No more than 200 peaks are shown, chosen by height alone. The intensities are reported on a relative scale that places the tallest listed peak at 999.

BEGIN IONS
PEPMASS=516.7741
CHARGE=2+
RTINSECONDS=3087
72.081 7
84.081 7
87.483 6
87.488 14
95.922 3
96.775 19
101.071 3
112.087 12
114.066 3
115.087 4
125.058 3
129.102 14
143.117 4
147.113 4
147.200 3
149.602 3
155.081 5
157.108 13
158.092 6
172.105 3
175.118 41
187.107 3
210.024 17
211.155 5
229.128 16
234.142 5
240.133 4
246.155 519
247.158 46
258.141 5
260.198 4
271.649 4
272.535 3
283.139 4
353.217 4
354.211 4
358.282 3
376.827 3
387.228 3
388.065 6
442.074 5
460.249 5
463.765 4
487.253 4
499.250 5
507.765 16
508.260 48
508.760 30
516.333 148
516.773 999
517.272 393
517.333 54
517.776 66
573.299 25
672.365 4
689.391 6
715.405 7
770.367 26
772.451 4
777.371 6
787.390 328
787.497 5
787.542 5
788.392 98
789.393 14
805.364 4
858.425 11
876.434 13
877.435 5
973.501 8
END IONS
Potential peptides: {"RVSTEVDAR": "99%"}
Mods: none; Chemical formula: C41H73N15O16; Calculated mass: 1031.5360 Da; Measured neutral mass: 1031.534 Da; Stretches of unproven order: S3-E5
Peak labels:
ion	m/z
imm. V	72.081
imm. R-17	112.087
y1-18	157.108
y1-17	158.092
y1	175.118
VS internal	187.107
y2-17	229.128
y2	246.155
y2 iso1	247.158
y4	460.249
parent-18^2+	507.765
parent-17^2+	508.260
parent-17^2+ iso1	508.760
parent^2+	516.773
parent^2+ iso1	517.272
parent^2+ iso2	517.776
b5	573.299
b6	672.365
b7-17	770.367
y7	777.371
b7	787.390
b7 iso1	788.392
b7 iso2	789.393
b8	858.425
y8	876.434
y8 iso1	877.435

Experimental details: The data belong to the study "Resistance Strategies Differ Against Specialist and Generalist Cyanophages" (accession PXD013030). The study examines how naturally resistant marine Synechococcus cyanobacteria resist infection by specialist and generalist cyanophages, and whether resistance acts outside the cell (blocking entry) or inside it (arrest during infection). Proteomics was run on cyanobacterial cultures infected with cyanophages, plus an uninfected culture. Conditions of this sample: organism: Synechococcus; treatment: cyanophage infection. For digestion, trypsin was used. Acquired on Q Exactive with HCD.